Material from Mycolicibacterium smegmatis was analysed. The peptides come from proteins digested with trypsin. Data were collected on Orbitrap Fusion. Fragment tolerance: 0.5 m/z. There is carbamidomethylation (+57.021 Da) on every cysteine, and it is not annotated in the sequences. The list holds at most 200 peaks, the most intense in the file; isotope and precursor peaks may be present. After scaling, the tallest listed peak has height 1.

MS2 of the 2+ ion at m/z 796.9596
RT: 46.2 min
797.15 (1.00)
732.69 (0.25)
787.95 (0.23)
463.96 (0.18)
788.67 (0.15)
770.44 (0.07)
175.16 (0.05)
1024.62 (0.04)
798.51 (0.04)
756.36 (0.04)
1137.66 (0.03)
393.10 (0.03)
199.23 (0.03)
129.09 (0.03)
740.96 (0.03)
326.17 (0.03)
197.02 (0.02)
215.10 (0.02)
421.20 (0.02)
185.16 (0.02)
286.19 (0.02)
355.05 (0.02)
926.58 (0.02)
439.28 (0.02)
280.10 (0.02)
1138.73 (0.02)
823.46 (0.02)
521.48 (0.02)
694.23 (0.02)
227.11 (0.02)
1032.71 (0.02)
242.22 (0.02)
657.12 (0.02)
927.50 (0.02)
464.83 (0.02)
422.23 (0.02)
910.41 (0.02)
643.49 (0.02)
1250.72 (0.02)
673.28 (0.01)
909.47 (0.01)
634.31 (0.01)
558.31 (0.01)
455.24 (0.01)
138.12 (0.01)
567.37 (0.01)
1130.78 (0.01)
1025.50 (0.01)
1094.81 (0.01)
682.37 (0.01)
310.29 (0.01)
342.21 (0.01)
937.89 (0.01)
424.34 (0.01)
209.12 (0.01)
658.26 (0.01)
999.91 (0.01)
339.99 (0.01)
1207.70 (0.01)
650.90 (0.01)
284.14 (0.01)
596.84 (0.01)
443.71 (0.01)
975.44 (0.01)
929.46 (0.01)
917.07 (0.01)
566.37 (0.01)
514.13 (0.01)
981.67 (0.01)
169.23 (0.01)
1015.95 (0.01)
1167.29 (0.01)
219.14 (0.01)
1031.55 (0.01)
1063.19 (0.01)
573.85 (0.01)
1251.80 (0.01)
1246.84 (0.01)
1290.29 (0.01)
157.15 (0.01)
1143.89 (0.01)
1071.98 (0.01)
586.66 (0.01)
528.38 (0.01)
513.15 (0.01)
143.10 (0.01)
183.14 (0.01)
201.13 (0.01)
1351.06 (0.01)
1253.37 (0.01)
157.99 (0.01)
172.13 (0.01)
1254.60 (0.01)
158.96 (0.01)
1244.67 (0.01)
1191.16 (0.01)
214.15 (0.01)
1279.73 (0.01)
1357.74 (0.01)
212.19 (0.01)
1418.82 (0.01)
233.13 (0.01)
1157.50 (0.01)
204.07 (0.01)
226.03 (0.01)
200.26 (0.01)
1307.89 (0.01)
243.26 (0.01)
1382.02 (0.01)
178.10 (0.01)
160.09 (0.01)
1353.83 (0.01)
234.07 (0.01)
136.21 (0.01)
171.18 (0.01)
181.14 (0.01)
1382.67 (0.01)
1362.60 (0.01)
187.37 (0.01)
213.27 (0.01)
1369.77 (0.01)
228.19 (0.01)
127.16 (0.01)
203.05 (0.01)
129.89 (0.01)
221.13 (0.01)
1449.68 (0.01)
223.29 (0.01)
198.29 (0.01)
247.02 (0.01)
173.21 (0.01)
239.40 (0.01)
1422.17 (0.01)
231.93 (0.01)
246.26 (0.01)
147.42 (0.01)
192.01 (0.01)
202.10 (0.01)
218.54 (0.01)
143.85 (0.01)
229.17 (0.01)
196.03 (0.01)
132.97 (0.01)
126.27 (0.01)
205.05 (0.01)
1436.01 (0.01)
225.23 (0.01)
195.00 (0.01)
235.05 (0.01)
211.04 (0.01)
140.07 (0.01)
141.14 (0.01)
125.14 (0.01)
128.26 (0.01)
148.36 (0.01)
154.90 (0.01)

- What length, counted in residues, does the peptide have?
  The peptide is 14 residues long.

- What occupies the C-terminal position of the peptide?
  R, that is, arginine.

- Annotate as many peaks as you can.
  175.16 (y1), 770.44 (y7), 926.58 (y8), 463.96 (y8(2+)), 732.69 (y13(2+)), 227.11 (b2), 326.17 (b3), 439.28 (b4), 823.46 (b7), 1418.82 (b13), 157.15 (y1-H2O), 214.15 (y2-H2O), 215.10 (y2-NH3), 1024.62 (y9-NH3), 1137.66 (y10-NH3), 1250.72 (y11-NH3), 209.12 (b2-H2O), 421.20 (b4-H2O), 1244.67 (b11-H2O), 199.23 (a2), 787.95 (precursor-H2O(2+)), 1025.50 (y9-NH3 M+1), 1138.73 (y10-NH3 M+1), 1251.80 (y11-NH3 M+1)

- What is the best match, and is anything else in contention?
  * EPVIIDRPIQTVGR (confident)

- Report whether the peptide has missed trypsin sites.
  Count: 0.

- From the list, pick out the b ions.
  b2, b3, b4, b7 and b13.

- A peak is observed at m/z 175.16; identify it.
  m/z 175.16 is due to y1, that is, the last residue (R), charge 1+.

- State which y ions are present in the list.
  y1, y7, y8 and y13.